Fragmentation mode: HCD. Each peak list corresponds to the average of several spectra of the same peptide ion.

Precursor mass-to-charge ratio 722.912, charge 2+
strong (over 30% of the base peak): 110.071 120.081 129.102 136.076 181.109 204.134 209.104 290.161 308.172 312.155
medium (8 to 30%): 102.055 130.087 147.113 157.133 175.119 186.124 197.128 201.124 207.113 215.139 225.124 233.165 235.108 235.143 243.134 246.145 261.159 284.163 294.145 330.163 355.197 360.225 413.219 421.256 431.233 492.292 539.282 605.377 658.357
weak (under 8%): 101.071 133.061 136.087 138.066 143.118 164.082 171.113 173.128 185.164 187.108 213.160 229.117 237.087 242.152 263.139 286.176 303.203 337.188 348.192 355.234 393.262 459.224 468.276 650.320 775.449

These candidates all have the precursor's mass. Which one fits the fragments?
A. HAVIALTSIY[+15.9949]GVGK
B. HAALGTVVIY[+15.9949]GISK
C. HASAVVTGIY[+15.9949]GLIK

Pick A, HAVIALTSIY[+15.9949]GVGK. Matched b and y ions: 10 for A, 2 for B and 2 for C.

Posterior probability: 99%
Fragment matches:
- y1, 147.113
- y2, 204.134
- y3, 303.203
- y4, 360.225
- y5, 539.282
- b2, 209.104
- b3, 308.172
- b4, 421.256
- b5, 492.292
- b6, 605.377
- y1-H2O, 129.102
- y1-NH3, 130.087
- y2-H2O, 186.124
- y2-NH3, 187.108
- y3-NH3, 286.176
- b3-H2O, 290.161
- b8-H2O, 775.449
- a2, 181.109
- a4, 393.262
- internal AV-CO, 143.118
- internal AV, 171.113
- internal SI-CO, 173.128
- internal VI-CO, 185.164
- internal LT-H2O, 197.128
- internal SI, 201.124
- internal VI, 213.160
- internal LT, 215.139
- internal Y[+15.9949]G, 237.087
- internal AVIA, 355.234
- imm H, 110.071
- imm Y, 136.076